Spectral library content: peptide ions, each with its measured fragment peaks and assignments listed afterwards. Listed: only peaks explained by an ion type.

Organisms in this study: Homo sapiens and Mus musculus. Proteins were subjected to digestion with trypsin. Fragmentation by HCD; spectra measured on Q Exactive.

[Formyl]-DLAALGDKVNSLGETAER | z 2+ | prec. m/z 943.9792
175.119 313 "y1"
201.087 65 "internal-AE"
201.123 61 "internal-SL"
229.118 115 "a2"
257.112 248 "b2"
328.151 1000 "b3"
357.177 118 "internal-ALGD"
399.188 952 "b4"
476.243 132 "y4"
512.270 154 "b5"
602.319 169 "y11²⁺"
662.310 262 "y6"
688.341 185 "y13²⁺"
744.882 214 "y14²⁺"
775.391 66 "y7"
780.400 126 "y15²⁺"
815.919 136 "y16²⁺"
862.435 142 "y8"
872.472 274 "y17²⁺"
911.480 147 "b9"
934.960 223 "prec-H2O²⁺"
935.466 343 "prec-NH3²⁺"
976.471 482 "y9"
1075.538 348 "y10"
1203.627 161 "y11"
1318.660 137 "y12"
1375.680 587 "y13"
1488.763 198 "y14"
1559.809 109 "y15"
Match probability: 0.85

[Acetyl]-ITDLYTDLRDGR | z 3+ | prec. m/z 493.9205
112.087 44 "immonium R-NH3"
128.107 1000 "a1"
136.076 192 "immonium Y"
158.093 54 "y1-NH3"
175.119 302 "y1"
217.082 55 "internal-TD"
229.154 129 "a2"
232.141 428 "y2"
257.150 58 "b2"
308.680 455 "y5²⁺"
354.165 42 "b3-H2O"
372.177 85 "b3"
416.717 46 "y7²⁺"
485.266 42 "b4"
498.248 161 "y8²⁺"
554.792 347 "y9²⁺"
612.304 443 "y10²⁺"
662.828 405 "y11²⁺"
815.402 70 "y7-NH3"
978.464 51 "y8-NH3"
Match probability: 0.85